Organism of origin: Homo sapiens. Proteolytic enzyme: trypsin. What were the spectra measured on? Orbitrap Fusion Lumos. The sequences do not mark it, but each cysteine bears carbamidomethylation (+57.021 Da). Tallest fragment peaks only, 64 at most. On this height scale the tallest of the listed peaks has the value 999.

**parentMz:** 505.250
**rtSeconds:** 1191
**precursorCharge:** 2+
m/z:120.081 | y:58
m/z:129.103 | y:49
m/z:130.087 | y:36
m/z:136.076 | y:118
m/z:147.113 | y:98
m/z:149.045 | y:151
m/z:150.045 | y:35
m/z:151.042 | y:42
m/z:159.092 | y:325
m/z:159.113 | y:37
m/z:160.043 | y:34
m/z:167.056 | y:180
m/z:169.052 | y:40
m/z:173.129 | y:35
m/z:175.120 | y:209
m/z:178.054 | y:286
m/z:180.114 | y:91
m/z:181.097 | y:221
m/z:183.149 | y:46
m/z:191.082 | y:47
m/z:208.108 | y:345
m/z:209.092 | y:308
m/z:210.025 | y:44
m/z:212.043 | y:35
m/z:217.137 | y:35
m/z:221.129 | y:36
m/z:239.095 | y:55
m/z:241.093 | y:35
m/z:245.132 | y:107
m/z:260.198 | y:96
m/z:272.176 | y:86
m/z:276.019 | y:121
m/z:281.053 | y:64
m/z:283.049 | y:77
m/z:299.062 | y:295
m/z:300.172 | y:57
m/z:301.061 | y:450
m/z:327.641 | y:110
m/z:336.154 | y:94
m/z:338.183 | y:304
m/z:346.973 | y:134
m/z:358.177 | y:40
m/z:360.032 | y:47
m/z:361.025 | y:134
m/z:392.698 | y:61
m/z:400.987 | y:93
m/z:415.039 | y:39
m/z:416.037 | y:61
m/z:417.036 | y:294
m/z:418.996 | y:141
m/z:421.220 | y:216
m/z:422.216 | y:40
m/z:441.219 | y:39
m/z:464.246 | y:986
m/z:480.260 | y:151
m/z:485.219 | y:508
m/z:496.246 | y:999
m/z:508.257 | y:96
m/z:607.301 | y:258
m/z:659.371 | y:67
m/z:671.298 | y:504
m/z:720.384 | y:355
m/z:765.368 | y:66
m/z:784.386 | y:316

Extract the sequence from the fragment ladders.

Taking the precursor at m/z 505.250 with its charge of 2+, we get a neutral mass of 1008.485 Da.

Take water plus a proton (19.018) as the start and read the y series from the C-terminus:
y1 175.120: +156.102 = R
y2 338.183: +163.063 = Y
y3 485.219: +147.036 = M(+15.99)
y4 671.298: +186.079 = W
y5 784.386: +113.088 = L/I
Delta mass, final y ion to intact peptide (MH+): 225.11 = a gap that may be P + Q (this step gives no order)

Result: <gap 225.11>LWM[+15.9949]YR, incomplete where a mass is shown. Read L as L or I.

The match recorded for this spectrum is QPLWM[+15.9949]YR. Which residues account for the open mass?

225.11: QP, 225.111 by calculation
Peptide mass: 1008.485 Da (calculated).

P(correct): 99%
Fragment matches: {"y1 +R": 175.120, "y2 +Y": 338.183, "y3 +M[+15.9949]": 485.219, "y4 +W": 671.298, "y4++": 336.154, "y5 +L": 784.386, "y5++": 392.698, "y6++ +P": 441.219, "y3-CH4SO": 421.220, "y4-CH4SO": 607.301, "y4-NH3++": 327.641, "y5-CH4SO": 720.384, "b2-H2O": 208.108, "b2-NH3": 209.092, "b4-NH3": 508.257, "prec-H2O++": 496.246, "int LW-CO": 272.176, "int LW": 300.172, "imm. Y": 136.076, "imm. W": 159.092}